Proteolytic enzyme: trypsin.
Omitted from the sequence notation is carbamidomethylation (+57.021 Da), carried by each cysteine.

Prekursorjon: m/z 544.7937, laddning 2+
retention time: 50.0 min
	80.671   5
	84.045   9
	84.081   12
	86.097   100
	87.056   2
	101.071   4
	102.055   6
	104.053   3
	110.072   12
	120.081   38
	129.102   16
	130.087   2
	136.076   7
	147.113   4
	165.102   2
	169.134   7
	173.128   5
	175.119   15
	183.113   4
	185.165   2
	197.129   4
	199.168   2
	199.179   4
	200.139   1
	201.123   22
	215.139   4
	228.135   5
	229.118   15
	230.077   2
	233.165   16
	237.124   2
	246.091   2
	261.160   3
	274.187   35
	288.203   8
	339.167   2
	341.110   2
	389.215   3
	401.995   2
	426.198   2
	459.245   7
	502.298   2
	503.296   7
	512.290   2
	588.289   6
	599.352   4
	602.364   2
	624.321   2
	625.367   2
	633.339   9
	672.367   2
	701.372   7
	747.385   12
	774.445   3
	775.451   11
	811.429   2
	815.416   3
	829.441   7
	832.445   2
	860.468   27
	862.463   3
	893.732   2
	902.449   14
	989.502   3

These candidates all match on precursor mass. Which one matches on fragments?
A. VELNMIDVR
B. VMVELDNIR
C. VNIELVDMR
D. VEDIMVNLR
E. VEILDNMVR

A = VELNMIDVR. How many b and y ions does each candidate match? 9 for A, 3 for B, 3 for C, 5 for D and 6 for E.

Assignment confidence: 99%
Fragment annotation:
- y1+, 175.12
- y2+, 274.19
- y3+, 389.22
- y4+, 502.30
- y5+, 633.34
- y6+, 747.39
- y7+, 860.47
- y8+, 989.50
- b2+, 229.12
- a2+, 201.12
- internal LN-CO, 200.14
- internal LN, 228.14
- internal NM, 246.09
- E-H2O immonium, 84.05
- L/I immonium, 86.10
- N immonium, 87.06
- E immonium, 102.06
- M immonium, 104.05
Probable co-eluting peptide: IFQDGGISNLEFHR/3 at m/z 544.94, with b2+ 261.16, y3+ 459.25, y4+ 588.29, y5+ 701.37, y6+ 815.42, y7+ 902.45